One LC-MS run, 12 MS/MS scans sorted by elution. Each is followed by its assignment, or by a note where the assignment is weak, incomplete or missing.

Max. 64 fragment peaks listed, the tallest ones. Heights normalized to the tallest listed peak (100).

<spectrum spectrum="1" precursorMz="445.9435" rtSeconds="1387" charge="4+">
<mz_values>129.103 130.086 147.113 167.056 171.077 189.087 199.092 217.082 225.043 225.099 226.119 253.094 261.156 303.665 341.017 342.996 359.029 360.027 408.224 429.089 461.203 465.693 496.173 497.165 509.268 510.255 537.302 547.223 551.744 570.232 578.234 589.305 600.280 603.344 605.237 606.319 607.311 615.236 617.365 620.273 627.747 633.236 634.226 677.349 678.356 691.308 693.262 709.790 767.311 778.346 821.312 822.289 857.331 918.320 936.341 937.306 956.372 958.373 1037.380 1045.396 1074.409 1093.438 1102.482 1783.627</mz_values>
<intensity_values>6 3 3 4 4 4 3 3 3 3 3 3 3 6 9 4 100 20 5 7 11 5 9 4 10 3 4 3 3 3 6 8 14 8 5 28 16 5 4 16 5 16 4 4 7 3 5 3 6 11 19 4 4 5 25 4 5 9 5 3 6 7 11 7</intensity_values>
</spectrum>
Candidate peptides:
#1 TDTSHHDQ(deam)DHPTFNK, 0.85
Modifications: deamidation on Q8 | Measured neutral mass: 1779.745 Da
Peak identities: 606.32 is y5+; 620.27 is y10++; 1102.48 is y9+; 509.27 is y4+; 589.31 is y5-NH3+; 303.67 is y5++; 129.10 is y1-H2O+; 408.22 is y3+; 627.75 is b11-H2O++; 497.17 is int. HDQ(deam)D; 189.09 is a2+; 217.08 is b2+; 147.11 is y1+; 551.74 is y9++; 261.16 is y2+; 130.09 is y1-NH3+

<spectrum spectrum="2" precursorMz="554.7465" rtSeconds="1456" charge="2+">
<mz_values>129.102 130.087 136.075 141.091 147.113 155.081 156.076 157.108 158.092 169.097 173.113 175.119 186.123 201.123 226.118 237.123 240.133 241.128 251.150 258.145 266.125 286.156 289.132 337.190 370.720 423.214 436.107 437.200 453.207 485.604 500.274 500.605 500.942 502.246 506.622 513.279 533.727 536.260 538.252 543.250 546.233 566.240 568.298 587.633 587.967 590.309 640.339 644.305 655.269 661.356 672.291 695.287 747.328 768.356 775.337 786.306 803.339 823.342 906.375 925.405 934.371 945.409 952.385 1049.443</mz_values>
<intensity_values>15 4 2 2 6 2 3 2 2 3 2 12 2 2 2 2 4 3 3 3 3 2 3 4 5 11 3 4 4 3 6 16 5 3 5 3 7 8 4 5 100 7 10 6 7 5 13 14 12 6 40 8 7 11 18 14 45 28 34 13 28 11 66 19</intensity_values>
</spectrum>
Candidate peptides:
#1 RQ(deam)QEEMMR, 0.98
Modifications: deamidation on Q2 | Measured neutral mass: 1107.478 Da
Peak identities: 546.23 is prec-NH3++; 952.39 is y7+; 803.34 is b6+; 672.29 is b5+; 906.38 is a7+; 823.34 is y6+; 934.37 is b7+; 775.34 is a6+; 786.31 is b6-NH3+; 175.12 is y1+; 655.27 is b5-NH3+; 695.29 is y5+; 566.24 is y4+; 543.25 is b4+; 437.20 is y3+; 289.13 is y2-NH3+; 286.16 is b2+; 158.09 is y1-NH3+; 157.11 is y1-H2O+

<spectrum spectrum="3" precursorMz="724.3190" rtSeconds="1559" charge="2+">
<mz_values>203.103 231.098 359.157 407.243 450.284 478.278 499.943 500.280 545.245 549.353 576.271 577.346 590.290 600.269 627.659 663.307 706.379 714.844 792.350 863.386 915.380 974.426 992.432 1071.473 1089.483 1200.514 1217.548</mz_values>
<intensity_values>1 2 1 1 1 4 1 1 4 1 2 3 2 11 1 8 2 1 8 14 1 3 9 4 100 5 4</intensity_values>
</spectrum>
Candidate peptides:
#1 TEQPEAESSQADR, 0.99
Modifications: none | Measured neutral mass: 1446.623 Da | Specificity: one end was not made by the enzyme
Peak identities: 1089.48 is y10+; 863.39 is y8+; 600.27 is y11-H2O++; 992.43 is y9+; 792.35 is y7+; 663.31 is y6+; 1200.51 is y11-NH3+; 1217.55 is y11+; 1071.47 is y10-H2O+; 545.25 is y10++; 974.43 is y9-H2O+; 576.27 is y5+; 231.10 is b2+; 203.10 is a2+; 359.16 is b3+

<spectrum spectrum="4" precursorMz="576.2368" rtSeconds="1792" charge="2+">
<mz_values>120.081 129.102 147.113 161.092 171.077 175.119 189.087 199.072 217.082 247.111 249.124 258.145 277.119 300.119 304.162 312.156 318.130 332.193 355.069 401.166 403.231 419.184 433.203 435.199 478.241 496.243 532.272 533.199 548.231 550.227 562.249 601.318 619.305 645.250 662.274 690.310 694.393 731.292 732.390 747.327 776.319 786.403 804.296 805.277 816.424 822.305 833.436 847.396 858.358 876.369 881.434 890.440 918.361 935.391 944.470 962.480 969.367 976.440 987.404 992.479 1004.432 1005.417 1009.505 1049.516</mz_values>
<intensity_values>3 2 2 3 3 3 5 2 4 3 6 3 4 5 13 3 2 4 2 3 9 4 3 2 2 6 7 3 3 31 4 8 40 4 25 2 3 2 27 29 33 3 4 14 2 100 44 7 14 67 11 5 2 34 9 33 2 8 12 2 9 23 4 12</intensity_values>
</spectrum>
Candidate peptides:
#1 DTIC(cam)NQ(deam)DER, 0.98
Modifications: carbamidomethylation on C4 and deamidation on Q6 | Measured neutral mass: 1150.459 Da
Peak identities: 822.31 is y6+; 935.39 is y7+; 662.27 is y5+; 805.28 is y6-NH3+; 304.16 is y2+; 189.09 is a2+; 645.25 is y5-NH3+; 804.30 is y6-H2O+; 217.08 is b2+; 548.23 is y4+; 175.12 is y1+; 312.16 is b3-H2O+; 199.07 is b2-H2O+; 918.36 is y7-NH3+

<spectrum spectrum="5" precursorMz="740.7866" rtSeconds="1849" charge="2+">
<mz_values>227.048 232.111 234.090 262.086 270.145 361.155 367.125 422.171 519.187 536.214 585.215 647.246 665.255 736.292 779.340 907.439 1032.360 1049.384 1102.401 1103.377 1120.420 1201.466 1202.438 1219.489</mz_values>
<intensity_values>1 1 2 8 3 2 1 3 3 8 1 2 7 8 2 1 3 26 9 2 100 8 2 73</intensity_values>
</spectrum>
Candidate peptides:
#1 TC(cam)VAD(-h2o)ESAENC(cam)DK, 0.65
#2 TC(cam)VADE(-h2o)SAENC(cam)DK, 0.15
#3 TC(cam)VADES(-h2o)AENC(cam)DK, 0.10
These differ only in where the modification sits.
Measured neutral mass: 1479.559 Da
Peak identities, assuming the first: 1120.42 is y10+; 1219.49 is y11+; 1049.38 is y9+; 1102.40 is y10-H2O+; 536.21 is y4+; 262.09 is b2+; 736.29 is y6+; 665.26 is y5+; 422.17 is y3+; 1032.36 is y9-NH3+; 519.19 is y4-NH3+; 361.16 is b3+; 647.25 is y5-H2O+; 234.09 is a2+

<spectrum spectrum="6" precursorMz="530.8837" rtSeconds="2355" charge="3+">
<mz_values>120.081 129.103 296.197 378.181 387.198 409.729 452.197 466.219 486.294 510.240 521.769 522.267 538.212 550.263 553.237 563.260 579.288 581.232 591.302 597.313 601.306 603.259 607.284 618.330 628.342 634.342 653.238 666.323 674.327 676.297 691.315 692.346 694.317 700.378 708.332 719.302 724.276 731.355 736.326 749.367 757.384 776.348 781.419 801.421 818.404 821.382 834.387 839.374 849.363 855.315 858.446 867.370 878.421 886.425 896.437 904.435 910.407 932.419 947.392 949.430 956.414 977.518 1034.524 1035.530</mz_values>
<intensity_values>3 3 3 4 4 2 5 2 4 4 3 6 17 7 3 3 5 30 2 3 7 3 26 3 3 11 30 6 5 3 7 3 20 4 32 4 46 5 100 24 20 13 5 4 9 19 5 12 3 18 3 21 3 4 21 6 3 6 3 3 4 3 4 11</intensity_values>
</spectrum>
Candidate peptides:
#1 RETYGEMADC(cam)C(cam)AK, 0.99
Modifications: carbamidomethylation on C10 and carbamidomethylation on C11 | Measured neutral mass: 1589.629 Da | Specificity: one end was not made by the enzyme
Peak identities: 736.33 is b6+; 724.28 is y6+; 708.33 is a6+; 653.24 is y5+; 607.28 is b5+; 867.37 is b7+; 855.32 is y7+; 538.21 is y4+; 839.37 is a7+; 550.26 is b4+; 522.27 is a4+; 579.29 is a5+; 719.30 is b6-NH3+; 387.20 is b3+; 378.18 is y3+; 129.10 is y1-H2O+; 849.36 is b7-H2O+

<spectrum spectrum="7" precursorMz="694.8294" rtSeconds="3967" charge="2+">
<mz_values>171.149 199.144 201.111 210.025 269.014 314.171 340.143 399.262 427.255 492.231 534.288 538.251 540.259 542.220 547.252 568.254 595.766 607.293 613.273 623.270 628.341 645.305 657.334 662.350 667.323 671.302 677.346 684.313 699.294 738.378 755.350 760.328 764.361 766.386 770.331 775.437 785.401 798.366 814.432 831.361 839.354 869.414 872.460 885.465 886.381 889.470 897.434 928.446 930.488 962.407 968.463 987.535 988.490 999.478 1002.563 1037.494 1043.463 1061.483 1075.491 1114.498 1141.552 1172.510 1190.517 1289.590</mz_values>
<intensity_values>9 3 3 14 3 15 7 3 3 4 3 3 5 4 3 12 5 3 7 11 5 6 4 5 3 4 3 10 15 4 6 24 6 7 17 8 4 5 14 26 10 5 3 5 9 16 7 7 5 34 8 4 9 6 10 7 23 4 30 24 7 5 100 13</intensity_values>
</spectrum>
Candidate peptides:
#1 VVDLMAHMASK(cm)E, 0.75
Measured neutral mass: 1387.644 Da
Peak identities: 1190.52 is y10+; 962.41 is y8+; 1075.49 is y9+; 831.36 is y7+; 760.33 is y6+; 314.17 is b3+; 1289.59 is y11+; 623.27 is y5+; 171.15 is a2+; 968.46 is b9+; 766.39 is b7+; 1037.49 is b10-H2O+; 897.43 is b8+; 340.14 is int. MAH; 645.31 is y11++; 595.77 is y10++; 1172.51 is y10-H2O+; 492.23 is y4+; 199.14 is b2+; 399.26 is a4+; 427.26 is b4+; 538.25 is y9++

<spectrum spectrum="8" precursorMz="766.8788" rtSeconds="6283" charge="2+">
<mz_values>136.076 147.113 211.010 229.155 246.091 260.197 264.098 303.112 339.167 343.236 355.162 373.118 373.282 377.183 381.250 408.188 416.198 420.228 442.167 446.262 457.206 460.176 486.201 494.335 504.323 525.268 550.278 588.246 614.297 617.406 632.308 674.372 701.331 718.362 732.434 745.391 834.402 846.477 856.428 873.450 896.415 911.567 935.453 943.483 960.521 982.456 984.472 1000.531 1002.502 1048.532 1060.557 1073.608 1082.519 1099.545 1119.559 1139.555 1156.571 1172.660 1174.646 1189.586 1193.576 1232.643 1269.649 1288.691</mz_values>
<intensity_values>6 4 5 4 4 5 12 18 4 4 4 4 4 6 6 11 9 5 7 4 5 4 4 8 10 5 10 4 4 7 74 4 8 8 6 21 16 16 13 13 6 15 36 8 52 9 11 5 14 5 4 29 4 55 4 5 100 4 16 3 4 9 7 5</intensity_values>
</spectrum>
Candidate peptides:
#1 (carb)-GYLGPEQLPDC(cam)LK, 0.85
Modifications: carbamylation on the N-terminus and carbamidomethylation on C11 | Measured neutral mass: 1531.743 Da
Peak identities: 1156.57 is y10+; 632.31 is y5+; 1099.55 is y9+; 745.39 is y6+; 1002.50 is y8+; 873.45 is y7+; 856.43 is y7-NH3+; 264.10 is b2+; 550.28 is y9++; 416.20 is b4-H2O+; 1269.65 is y11+; 377.18 is b3+; 136.08 is imm(Y); 260.20 is y2+; 420.23 is y3+; 355.16 is int. PEQ; 1082.52 is y9-NH3+; 614.30 is y5-H2O+; 486.20 is int. LPDC(cam); 147.11 is y1+; 373.12 is int. PDC(cam)

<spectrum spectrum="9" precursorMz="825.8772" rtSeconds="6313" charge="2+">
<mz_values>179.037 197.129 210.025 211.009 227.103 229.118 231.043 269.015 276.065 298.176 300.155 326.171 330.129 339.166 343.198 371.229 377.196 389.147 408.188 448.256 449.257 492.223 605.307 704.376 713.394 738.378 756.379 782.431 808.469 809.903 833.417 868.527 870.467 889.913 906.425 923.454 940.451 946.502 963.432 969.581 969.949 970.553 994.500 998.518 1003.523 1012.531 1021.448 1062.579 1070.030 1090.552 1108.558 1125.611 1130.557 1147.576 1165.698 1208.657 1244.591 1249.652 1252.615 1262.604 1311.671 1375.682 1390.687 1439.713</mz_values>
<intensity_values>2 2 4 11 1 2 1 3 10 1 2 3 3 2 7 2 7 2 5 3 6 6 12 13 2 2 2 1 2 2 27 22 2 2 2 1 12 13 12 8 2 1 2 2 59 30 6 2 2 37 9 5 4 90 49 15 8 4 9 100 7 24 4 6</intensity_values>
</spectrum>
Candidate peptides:
#1 C(cam)N(deam)LDGSGLEVIDAMR, 0.99
Modifications: carbamidomethylation on C1 and deamidation on N2 | Measured neutral mass: 1649.740 Da
Peak identities: 1262.60 is y12+; 1147.58 is y11+; 1003.52 is y9+; 1090.55 is y10+; 833.42 is y7+; 1375.68 is y13+; 704.38 is y6+; 946.50 is y8+; 605.31 is y5+; 276.07 is b2+; 1244.59 is y12-H2O+; 377.20 is y3+; 492.22 is y4+; 1130.56 is y11-NH3+; 300.16 is int. GLE; 229.12 is int. N(deam)L; 389.15 is b3+

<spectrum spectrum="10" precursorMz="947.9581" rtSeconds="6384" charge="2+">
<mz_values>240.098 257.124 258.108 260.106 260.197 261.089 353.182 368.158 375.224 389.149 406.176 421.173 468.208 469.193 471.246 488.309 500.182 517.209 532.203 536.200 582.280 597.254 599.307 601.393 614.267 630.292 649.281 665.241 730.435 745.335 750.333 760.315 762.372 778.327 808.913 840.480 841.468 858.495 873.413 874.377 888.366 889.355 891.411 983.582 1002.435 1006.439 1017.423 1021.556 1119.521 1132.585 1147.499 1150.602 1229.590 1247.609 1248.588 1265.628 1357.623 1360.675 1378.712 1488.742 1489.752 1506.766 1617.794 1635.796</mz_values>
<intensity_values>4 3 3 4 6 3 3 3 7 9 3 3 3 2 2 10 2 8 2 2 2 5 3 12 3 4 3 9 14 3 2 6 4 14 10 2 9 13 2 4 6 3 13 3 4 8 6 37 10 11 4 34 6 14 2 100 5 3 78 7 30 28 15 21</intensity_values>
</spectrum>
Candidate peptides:
#1 MQ(deam)QQLDEYQELLDIK, 0.50
#2 MQQ(deam)QLDEYQELLDIK, 0.50
These differ only in where the modification sits.
Measured neutral mass: 1893.902 Da
Peak identities, assuming the first: 1265.63 is y10+; 1378.71 is y11+; 1021.56 is y8+; 1150.60 is y9+; 1489.75 is y12-NH3+; 1506.77 is y12+; 1617.79 is y13-NH3+; 1247.61 is y10-H2O+; 730.44 is y6+; 858.50 is y7+; 601.39 is y5+; 1132.59 is y9-H2O+; 808.91 is y13-H2O++; 488.31 is y4+; 389.15 is b3+; 841.47 is y7-NH3+; 517.21 is b4+; 375.22 is y3+; 260.20 is y2+; 630.29 is b5+; 257.12 is int. QQ; 261.09 is b2+; 258.11 is int. Q(deam)Q; 421.17 is int. EYQ; 840.48 is y7-H2O+; 471.25 is int. ELLD; 500.18 is b4-NH3+; 536.20 is int. DEYQ

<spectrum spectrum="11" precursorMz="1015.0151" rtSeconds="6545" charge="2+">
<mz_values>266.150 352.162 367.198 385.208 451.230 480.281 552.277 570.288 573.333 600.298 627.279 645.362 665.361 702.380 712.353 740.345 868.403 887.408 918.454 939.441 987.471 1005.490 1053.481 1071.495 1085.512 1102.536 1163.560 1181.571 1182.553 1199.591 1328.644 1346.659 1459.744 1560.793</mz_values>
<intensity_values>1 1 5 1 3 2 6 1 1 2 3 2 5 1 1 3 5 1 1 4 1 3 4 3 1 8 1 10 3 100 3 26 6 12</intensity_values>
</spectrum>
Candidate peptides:
#1 (carb)-AAPSVTLFPPSSEELQANK, 0.85
Modifications: carbamylation on the N-terminus | Measured neutral mass: 2028.016 Da
Peak identities: 1199.59 is y11+; 1346.66 is y12+; 1560.79 is y14+; 1181.57 is y11-H2O+; 1102.54 is y10+; 552.28 is b6-H2O+; 1459.74 is y13+; 665.36 is b7-H2O+; 1328.64 is y12-H2O+; 451.23 is b5-H2O+; 1005.49 is y9+; 1182.55 is y11-NH3+; 645.36 is int. PSVTLF; 600.30 is y11++; 573.33 is y5+; 352.16 is b4-H2O+; 385.21 is int. PSVT; 570.29 is b6+; 1085.51 is y10-NH3+; 702.38 is y6+; 918.45 is y8+; 987.47 is y9-H2O+

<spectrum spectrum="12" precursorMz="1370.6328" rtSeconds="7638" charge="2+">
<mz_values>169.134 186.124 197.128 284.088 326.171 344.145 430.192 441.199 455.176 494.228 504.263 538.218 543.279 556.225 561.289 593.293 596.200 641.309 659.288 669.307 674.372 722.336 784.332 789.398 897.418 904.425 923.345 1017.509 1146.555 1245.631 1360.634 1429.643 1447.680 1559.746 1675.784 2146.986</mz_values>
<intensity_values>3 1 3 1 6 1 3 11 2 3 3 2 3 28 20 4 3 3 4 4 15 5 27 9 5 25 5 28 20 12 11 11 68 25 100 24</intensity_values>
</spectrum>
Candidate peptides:
#1 D(-h2o)GELPVEDDIDLSDVELDDLGKDEL, 0.65
#2 DGE(-h2o)LPVEDDIDLSDVELDDLGKDEL, 0.15
These differ only in where the modification sits.
Measured neutral mass: 2739.251 Da
Peak identities, assuming the first: 1675.78 is y15+; 1447.68 is y13+; 1017.51 is y9+; 556.23 is int. PVEDD; 904.43 is y8+; 561.29 is y5+; 1146.56 is y10+; 674.37 is y6+; 1245.63 is y11+; 1360.63 is y12+; 441.20 is int. PVED; 789.40 is y7+; 326.17 is int. PVE; 722.34 is b7+; 669.31 is int. PVEDDI; 593.29 is b6+; 494.23 is b5+; 504.26 is y4+; 430.19 is int. GKDE; 543.28 is y5-H2O+; 169.13 is int. PV-CO; 197.13 is int. PV; 284.09 is b3+; 344.15 is int. VED; 186.12 is int. GK

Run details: The sample analysed here came from Homo sapiens. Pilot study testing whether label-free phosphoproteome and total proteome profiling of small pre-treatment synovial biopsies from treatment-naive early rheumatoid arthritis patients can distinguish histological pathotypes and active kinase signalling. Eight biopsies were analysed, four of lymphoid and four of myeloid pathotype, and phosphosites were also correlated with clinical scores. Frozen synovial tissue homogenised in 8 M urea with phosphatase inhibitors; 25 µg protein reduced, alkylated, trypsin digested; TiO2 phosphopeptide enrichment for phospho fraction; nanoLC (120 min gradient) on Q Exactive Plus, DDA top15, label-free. Recorded for this sample: material: synovial tissue biopsy; clinical group: rheumatoid arthritis, lymphoid pathotype; treatment: none (treatment-naive); extract: total proteome. The digestion used trypsin.